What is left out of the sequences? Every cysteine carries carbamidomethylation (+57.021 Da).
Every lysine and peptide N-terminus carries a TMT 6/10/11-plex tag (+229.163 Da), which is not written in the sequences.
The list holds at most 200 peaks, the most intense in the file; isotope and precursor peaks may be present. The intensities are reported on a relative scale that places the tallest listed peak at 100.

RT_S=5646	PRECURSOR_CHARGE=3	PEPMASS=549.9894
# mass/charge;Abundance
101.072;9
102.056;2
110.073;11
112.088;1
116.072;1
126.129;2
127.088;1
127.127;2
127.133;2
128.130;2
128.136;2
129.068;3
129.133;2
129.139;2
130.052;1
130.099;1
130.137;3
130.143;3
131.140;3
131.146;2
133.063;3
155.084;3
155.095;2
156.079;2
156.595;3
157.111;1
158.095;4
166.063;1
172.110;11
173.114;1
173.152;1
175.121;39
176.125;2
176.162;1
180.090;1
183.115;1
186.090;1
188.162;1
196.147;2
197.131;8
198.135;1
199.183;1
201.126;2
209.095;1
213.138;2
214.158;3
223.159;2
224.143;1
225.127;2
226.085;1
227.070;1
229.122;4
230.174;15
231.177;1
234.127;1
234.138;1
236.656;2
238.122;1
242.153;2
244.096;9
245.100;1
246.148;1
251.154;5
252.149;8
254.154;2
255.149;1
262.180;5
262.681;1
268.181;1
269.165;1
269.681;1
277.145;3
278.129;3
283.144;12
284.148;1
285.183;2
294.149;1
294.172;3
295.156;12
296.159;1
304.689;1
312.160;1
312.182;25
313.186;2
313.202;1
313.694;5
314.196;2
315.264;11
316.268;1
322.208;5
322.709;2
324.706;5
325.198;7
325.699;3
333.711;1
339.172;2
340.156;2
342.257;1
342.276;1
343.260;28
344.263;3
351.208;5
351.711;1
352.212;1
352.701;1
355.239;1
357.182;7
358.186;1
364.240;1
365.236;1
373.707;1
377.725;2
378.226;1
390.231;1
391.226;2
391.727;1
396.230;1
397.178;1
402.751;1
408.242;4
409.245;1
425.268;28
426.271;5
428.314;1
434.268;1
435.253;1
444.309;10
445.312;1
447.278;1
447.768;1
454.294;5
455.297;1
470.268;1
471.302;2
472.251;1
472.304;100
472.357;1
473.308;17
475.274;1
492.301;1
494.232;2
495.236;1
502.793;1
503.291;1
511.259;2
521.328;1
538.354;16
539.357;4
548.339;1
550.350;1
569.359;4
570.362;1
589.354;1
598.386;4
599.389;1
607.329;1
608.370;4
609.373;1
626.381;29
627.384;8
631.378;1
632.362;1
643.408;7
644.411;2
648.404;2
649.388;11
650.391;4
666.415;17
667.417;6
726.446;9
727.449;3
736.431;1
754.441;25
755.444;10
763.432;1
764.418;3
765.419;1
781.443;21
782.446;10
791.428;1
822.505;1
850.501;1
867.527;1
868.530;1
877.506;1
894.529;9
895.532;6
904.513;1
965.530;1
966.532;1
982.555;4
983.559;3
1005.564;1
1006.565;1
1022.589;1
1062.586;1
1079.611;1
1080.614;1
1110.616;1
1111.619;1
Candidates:
#1 IEPGQLDQLLHR [firm, 99%]
Modified residues: only the fixed ones
Monoisotopic mass: 1646.9307 Da
Error: +9.5 ppm
Matched intensity: 81%
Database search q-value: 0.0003
Source protein: Pyruvate, phosphate dikinase (Dhaf_4251, B8FUI7)
Species: Desulfitobacterium hafniense
Order not shown by the fragments: none
Annotated peaks: 472.304 b2, 175.121 y1, 626.381 b4, 343.260 b1, 425.268 y3, 754.441 b5, 312.182 y2, 781.443 y6, 473.308 b2 iso1, 666.415 y5, 538.354 y4, 230.174 cleaved tag, 295.156 y2-NH3, 283.144 internal PGQ, 110.073 Imm-H, 649.388 y5-NH3, 315.264 a1, 755.444 b5 iso1, 444.309 a2, 782.446 y6 iso1, 244.096 internal DQ, 894.529 y7, 101.072 Imm-Q, 726.446 a5, 627.384 b4 iso1, 357.182 internal QLD, 325.198 y5-NH3++, 667.417 y5 iso1, 895.532 y7 iso1, 251.154 internal LH, 426.271 y3 iso1, 454.294 b2-H2O, 982.555 b7, 539.357 y4 iso1, 229.122 internal LD, 158.095 y1-NH3, 408.242 y3-NH3, 650.391 y5-NH3 iso1, 569.359 b3, 598.386 a4, 608.370 b4-H2O, 156.595 y2++, 155.084 internal PG, 727.449 a5 iso1, 344.263 b1 iso1, 131.140 reporter, 130.143 reporter, 214.158 internal QL-CO, 130.137 reporter, 764.418 y6-NH3, 294.172 y2-H2O, 983.559 b7 iso1, 325.699 y5-NH3++ iso1, 313.186 y2 iso1, 128.130 reporter, 127.133 reporter, 127.127 reporter, 129.133 reporter, 131.146 reporter, 213.138 y3++, 129.139 reporter, 176.125 y1 iso1, 511.259 internal PGQLD, 391.226 y6++, 126.129 reporter, 128.136 reporter, 223.159 internal LH-CO, 201.126 internal LD-CO, 102.056 Imm-E, 242.153 internal QL, 186.090 internal GQ, 1110.616 b8, 867.527 b6, 521.328 y4-NH3, 364.240 internal LLH, 445.312 a2 iso1, 965.530 b7-NH3, 157.111 y1-H2O, 765.419 y6-NH3 iso1, 284.148 internal PGQ iso1, 470.268 internal LDQL, 1005.564 y8-NH3, 269.681 y4++, 296.159 y2-NH3 iso1, 447.768 y7++, 609.373 b4-H2O iso1, 1079.611 y9, 391.727 y6++ iso1, 127.088 internal PG-CO, 1111.619 b8 iso1, 570.362 b3 iso1, 316.268 a1 iso1, 358.186 internal QLD iso1, 877.506 y7-NH3, 599.389 a4 iso1, 333.711 y5++, 112.088 Imm-R-NH3, 455.297 b2-H2O iso1, 492.301 internal QLLH, 966.532 b7-NH3 iso1, 231.177 cleaved tag iso1, 1006.565 y8-NH3 iso1, 763.432 y6-H2O, 502.793 y8-H2O++, 1080.614 y9 iso1, 1022.589 y8, 736.431 b5-H2O, 1062.586 y9-NH3, 868.530 b6 iso1, 503.291 y8-H2O++ iso1, 409.245 y3-NH3 iso1, 245.100 internal DQ iso1, 396.230 internal PGQL, 850.501 b6-NH3, 355.239 internal QLL

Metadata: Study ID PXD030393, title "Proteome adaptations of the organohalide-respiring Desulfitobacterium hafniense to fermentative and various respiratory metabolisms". Source organism: Desulfitobacterium hafniense DCB-2. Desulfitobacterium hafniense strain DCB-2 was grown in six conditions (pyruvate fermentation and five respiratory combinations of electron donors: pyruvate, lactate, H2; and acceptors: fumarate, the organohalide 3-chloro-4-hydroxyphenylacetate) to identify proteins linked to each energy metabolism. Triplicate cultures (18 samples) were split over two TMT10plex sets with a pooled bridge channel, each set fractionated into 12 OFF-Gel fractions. The protease used was trypsin. Acquisition details: instrument Orbitrap Fusion Lumos, fragmentation HCD.